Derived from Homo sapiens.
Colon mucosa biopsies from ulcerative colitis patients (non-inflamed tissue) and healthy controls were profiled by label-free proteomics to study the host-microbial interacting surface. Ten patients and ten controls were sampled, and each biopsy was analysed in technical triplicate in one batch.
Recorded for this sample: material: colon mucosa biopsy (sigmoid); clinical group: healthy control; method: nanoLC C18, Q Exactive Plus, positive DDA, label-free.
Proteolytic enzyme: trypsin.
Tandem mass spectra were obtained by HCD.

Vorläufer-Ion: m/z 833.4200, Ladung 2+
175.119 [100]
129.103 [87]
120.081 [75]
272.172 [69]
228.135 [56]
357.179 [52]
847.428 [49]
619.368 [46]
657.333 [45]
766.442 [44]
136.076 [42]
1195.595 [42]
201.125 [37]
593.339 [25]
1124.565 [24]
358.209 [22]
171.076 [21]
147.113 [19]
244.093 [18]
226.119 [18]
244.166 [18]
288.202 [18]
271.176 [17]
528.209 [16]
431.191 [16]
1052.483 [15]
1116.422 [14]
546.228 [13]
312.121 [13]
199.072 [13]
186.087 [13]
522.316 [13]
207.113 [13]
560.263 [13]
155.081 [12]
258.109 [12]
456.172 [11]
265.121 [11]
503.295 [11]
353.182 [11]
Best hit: LNELADQDFPLHPR as its M+1 isotope (confidence 0.90)
Modified residues: none | Molecular formula: C74H113N21O23 | Matched intensity: 46% | Backbone bonds with an ion: 9 of 13 | Species: Homo sapiens | Precursor neutral mass: 1664.825 Da (M+1 peak) | Order not fixed by the main ion series: L1-N2, D6-D8, L11-H12
Assignments: 175.119 is y1, 272.172 is y2, 522.316 is y4, 619.368 is y5, 766.442 is y6, 1124.565 is y9, 1195.595 is y10, 228.135 is b2, 357.179 is b3, 244.093 is int(NE), 120.081 is F immonium